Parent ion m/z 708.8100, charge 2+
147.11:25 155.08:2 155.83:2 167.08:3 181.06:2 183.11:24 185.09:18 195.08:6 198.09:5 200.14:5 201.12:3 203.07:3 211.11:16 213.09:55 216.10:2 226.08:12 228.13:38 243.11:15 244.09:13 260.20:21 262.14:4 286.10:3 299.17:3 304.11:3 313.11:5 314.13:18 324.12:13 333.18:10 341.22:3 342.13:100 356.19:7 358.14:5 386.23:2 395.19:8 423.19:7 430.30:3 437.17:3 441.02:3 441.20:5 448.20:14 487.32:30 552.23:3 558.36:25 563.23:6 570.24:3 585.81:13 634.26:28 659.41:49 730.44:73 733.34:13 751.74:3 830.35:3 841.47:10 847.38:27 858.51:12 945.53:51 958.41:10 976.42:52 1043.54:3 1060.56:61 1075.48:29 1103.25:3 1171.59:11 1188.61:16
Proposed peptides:
1. (+26.02)-EGEVENVADDADK - fairly confident
Calculated mass: 1415.6052 Da
Share of listed intensity explained: 46%
Cleavages seen: 11 of 12
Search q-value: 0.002
Protein match: Heat shock protein 90 (hsp-90, Q18688)
Location: 233-245
Organism: Caenorhabditis elegans
Residues whose order the peaks leave open: E1-G2
Fragment matches: 147.11 y1 | 185.09 a2 | 195.08 b2-H2O | 213.09 b2 | 216.10 int EN-CO | 226.08 int EN-H2O | 244.09 int EN | 262.14 y2 | 314.13 a3 | 324.12 b3-H2O | 333.18 y3 | 342.13 b3 | 423.19 b4-H2O | 441.20 b4 | 448.20 y4 | 552.23 b5-H2O | 563.23 y5 | 570.24 b5 | 634.26 y6 | 733.34 y7 | 830.35 y8-NH3 | 847.38 y8 | 958.41 y9-H2O | 976.42 y9 | 1075.48 y10

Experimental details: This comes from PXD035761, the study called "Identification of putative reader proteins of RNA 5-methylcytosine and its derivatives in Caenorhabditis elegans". The biological material was derived from Caenorhabditis elegans. Whole-worm lysate pulldown with biotinylated modified RNA baits; TCEP reduction, iodoacetamide alkylation, Lys-C/trypsin digestion, C18 desalting; nano RP-LC (50 cm EASY-Spray C18, 4 h gradient) on Q Exactive, DDA top-15 HCD; MaxQuant, iBAQ. Conditions of this sample: material: whole worm lysate, RNA bait pulldown; time: gravid adult; medium: NGM plates with E. coli HB101. Proteolysis: trypsin. The instrument used was Q Exactive. Fragment peaks have been charge-reduced to 1+ wherever their charge could be determined.